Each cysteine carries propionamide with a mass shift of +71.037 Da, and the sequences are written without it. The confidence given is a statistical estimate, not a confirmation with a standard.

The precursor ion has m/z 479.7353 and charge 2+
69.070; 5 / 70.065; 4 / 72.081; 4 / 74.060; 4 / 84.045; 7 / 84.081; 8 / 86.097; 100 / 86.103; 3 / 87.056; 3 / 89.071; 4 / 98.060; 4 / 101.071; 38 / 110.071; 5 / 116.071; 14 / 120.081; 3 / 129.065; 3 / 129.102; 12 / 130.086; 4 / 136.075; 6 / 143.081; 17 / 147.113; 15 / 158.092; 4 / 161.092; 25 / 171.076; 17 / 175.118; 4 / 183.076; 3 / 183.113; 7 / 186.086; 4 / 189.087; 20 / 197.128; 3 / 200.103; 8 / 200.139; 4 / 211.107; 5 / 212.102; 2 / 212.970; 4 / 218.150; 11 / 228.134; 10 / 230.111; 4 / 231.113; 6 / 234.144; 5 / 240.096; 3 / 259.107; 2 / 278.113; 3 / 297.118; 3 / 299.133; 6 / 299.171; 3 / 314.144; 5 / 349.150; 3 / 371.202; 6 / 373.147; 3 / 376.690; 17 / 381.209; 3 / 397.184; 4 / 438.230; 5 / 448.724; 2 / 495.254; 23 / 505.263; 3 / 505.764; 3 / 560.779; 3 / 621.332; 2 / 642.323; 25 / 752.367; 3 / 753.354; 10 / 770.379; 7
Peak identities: 147.113 y1 +K; 218.150 y2 +A; 381.209 y3 +Y; 438.230 y4 +G; 495.254 y5 +G; 642.323 y6 +F; 770.379 y7 +Q; 189.087 b2 +ST; 129.102 y1-H2O; 130.086 y1-NH3; 200.139 y2-H2O; 211.107 y4-NH3²⁺; 753.354 y7-NH3; 171.076 b2-H2O; 299.133 b3-H2O; 161.092 a2; 278.113 internal GGY; 349.150 internal GGYA; 74.060 Imm-T; 84.045 Imm-Q-NH3; 84.081 Imm-K-NH3; 101.071 Imm-Q; 120.081 Imm-F; 136.075 Imm-Y
Matches: {"STQFGGYAK": "high, 99%"}
Modifications: none | Calculated mass: 957.4556 Da | Error: +0.5 ppm | Matched intensity: 48% | Bond coverage: 7 of 8 | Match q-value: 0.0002 | Specificity: one end was not made by the enzyme | Order taken from the database: S1-T2

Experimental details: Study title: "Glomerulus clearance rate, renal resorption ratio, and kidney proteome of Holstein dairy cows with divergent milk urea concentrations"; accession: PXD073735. The sample is from Bos taurus. Recorded for this sample: strain: German Holstein; material: kidney cortex and medulla; medium: total mixed ration, 15% crude protein. Digestion: trypsin. Spectrometer: Q Exactive HF.